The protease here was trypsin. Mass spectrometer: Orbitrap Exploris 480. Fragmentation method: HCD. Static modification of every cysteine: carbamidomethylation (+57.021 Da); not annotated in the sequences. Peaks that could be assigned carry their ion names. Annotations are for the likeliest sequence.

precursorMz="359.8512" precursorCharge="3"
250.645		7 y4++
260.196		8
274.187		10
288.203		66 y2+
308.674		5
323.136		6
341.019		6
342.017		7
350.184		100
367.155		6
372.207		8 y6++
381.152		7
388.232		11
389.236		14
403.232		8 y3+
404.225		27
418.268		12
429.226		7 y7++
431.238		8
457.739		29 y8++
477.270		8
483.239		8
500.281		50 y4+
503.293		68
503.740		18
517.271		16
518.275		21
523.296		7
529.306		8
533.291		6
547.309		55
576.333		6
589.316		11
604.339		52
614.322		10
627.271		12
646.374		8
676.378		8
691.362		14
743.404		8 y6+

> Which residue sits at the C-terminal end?
Residue: arginine (R).

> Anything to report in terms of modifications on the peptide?
The answer is no.

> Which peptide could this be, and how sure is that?
YGNDKPDLR
Assignment confidence: very likely